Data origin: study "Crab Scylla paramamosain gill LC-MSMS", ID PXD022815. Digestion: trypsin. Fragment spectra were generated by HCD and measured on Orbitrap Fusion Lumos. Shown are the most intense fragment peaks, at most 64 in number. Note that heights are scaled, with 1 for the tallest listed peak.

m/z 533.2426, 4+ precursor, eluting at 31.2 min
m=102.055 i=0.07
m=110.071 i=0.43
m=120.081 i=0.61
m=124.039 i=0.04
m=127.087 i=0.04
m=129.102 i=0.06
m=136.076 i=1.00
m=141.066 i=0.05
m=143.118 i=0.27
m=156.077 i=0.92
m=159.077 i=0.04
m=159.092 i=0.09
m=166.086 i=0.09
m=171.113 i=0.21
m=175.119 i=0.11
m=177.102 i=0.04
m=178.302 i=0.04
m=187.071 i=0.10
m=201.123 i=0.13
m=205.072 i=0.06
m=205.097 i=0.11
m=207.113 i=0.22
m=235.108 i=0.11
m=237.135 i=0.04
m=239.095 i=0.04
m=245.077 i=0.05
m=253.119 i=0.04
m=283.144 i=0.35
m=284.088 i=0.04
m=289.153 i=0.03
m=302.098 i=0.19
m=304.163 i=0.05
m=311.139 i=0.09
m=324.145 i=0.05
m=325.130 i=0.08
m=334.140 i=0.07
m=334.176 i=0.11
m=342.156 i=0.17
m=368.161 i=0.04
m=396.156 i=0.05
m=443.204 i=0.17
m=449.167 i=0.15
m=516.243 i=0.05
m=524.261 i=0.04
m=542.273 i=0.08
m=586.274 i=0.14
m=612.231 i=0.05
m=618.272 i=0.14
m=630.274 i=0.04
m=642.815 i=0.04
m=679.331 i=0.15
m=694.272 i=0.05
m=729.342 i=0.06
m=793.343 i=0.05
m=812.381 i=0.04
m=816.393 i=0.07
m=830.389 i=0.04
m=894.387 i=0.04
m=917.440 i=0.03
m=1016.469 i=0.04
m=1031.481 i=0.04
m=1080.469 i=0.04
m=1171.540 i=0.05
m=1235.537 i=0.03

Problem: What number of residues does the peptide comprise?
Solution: Residues: 18.

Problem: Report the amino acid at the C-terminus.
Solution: Histidine, written H.

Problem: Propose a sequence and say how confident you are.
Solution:
1) VAYFGEDIGM[+15.9949]NTHHVTWH, 99%

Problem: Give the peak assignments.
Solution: imm(E) at 102.055; imm(H) at 110.071; imm(F) at 120.081; imm(Y) at 136.076; a2 at 143.118; y1 at 156.077; internal GE-CO at 159.077; imm(W) at 159.092; b2 at 171.113; internal FG-CO at 177.102; internal GE at 187.071; internal VT at 201.123; internal FG at 205.097; internal AY-CO at 207.113; internal AY at 235.108; internal HV at 237.135; internal ED at 245.077; internal YF-CO at 283.144; internal GED-H2O at 284.088; internal GED at 302.098; internal YF at 311.139; y2-H2O at 324.145; internal FGE at 334.140; b3 at 334.176; y2 at 342.156; internal YFG at 368.161; y3 at 443.204; internal FGED at 449.167; y8²⁺ at 516.243; y4-H2O at 524.261; y4 at 542.273; y10-CH4SO²⁺ at 586.274; y10²⁺ at 618.272; y5 at 679.331; y6 at 816.393; y7 at 917.440; y8 at 1031.481; y10-CH4SO at 1171.540; y10 at 1235.537

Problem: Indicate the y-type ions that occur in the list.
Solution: y1, y2, y3, y4, y5, y6, y7, y8 and y10.